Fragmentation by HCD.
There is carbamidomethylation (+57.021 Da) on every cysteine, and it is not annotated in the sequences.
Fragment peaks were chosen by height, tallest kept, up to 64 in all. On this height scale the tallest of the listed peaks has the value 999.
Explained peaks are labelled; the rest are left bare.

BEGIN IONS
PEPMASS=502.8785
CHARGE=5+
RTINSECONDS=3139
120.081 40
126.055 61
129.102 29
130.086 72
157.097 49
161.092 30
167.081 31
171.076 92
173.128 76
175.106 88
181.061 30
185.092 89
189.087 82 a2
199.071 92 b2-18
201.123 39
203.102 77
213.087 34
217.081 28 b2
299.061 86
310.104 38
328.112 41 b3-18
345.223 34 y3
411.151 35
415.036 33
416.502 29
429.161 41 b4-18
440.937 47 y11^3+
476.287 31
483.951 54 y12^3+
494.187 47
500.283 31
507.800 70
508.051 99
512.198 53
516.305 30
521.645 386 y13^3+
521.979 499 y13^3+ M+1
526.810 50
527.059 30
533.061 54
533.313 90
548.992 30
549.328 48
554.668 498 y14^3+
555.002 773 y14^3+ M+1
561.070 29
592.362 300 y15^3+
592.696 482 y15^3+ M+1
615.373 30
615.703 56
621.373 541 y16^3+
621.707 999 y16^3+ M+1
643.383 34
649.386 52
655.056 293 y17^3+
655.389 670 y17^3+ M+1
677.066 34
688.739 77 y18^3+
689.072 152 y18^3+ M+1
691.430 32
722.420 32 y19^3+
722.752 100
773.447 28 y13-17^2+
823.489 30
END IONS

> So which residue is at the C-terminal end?
R, arginine.

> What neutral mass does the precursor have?
2509.356 Da [(m/z − 1.00728) × 5].

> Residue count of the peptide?
It has 22 residues.

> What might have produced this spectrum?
{"ESETTTSLVLERSLNRVHLLGR": "99%"}

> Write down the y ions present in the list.
y3, y11, y12, y13, y14, y15, y16, y17, y18 and y19.

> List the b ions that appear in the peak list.
b2.

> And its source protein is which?
Single-stranded DNA-binding protein, mitochondrial (SSBP1, Q04837), residues 17 to 38.

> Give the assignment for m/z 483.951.
m/z 483.951: y12^3+, the last 12 residues (ERSLNRVHLLGR), charge 3+.